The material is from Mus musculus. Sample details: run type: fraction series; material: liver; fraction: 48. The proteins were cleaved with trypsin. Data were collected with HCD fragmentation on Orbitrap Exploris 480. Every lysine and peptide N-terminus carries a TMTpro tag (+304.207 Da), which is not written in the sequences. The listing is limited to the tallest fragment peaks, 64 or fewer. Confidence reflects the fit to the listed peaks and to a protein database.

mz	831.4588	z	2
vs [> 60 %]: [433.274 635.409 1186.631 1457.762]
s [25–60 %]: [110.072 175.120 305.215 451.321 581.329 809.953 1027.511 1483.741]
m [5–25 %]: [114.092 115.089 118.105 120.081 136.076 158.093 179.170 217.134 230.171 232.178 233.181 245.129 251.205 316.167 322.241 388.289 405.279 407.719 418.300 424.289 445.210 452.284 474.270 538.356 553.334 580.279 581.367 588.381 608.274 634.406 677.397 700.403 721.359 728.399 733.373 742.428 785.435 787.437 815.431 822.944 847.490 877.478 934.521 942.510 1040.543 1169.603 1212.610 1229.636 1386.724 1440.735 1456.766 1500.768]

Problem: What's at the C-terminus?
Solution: Residue: lysine (K).

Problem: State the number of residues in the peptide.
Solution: It contains 9 residues.

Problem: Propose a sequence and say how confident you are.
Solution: FEFSPDPSK - confident

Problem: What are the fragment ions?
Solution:
  451.321 y1
  538.356 y2
  635.409 y3
  847.490 y5
  934.521 y6
  452.284 b1
  581.329 b2
  728.399 b3
  815.431 b4
  1027.511 b6
  424.289 a1
  553.334 a2
  700.403 a3
  787.437 a4
  822.944 precursor-17^2
  120.081 Imm-F
  305.215 cleaved tag